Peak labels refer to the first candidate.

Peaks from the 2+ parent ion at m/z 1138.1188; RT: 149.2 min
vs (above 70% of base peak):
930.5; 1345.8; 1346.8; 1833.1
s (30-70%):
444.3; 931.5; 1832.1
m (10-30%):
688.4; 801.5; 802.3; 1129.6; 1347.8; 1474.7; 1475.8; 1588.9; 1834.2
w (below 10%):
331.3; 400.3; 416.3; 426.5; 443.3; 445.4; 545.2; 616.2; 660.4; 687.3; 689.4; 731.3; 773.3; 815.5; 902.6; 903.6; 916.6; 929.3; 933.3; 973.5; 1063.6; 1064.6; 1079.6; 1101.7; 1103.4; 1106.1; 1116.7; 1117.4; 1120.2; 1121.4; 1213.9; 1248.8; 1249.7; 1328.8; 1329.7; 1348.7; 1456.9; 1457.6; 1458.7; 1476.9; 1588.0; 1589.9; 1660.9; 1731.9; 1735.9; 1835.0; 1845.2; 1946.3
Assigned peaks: 331.3 -> b1, 416.3 -> a2, 426.5 -> b2-H2O, 444.3 -> b2, 445.4 -> b2 13C, 545.2 -> y5, 660.4 -> a4, 687.3 -> y7, 688.4 -> b4, 689.4 -> b4 13C, 801.5 -> b5, 815.5 -> y8, 902.6 -> a6, 916.6 -> y17(2+), 930.5 -> b6, 931.5 -> b6 13C, 1063.6 -> y10, 1064.6 -> y10 13C, 1248.8 -> y12, 1328.8 -> y13-NH3, 1329.7 -> y13-NH3 13C, 1345.8 -> y13, 1346.8 -> y13 13C, 1456.9 -> y14-H2O, 1457.6 -> y14-NH3, 1458.7 -> y14-NH3 13C, 1474.7 -> y14, 1588.0 -> y15, 1588.9 -> b12, 1589.9 -> b12 13C, 1832.1 -> y17
Proposed peptide: [TMT6plex]-TLPFLEPGQTFQAALGEAR - confident
Molecular formula: C101[13C]4H164N25[15N]O30
Precursor error: +0.8 ppm
Explained intensity: 67%
Backbone bonds with an ion: 10 of 18
Species: Paratrimastix pyriformis
Neutral mass: 2274.223 Da

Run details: The sample originates from Paratrimastix pyriformis. Conditions of this sample: material: cells; tmt channels: differential centrifugation subcellular fractions (LOPIT). The proteins had been digested by trypsin. Instrument used: Orbitrap Fusion. Fragmentation used: CID. Fragment masses are of low resolution, good to about 0.5 m/z.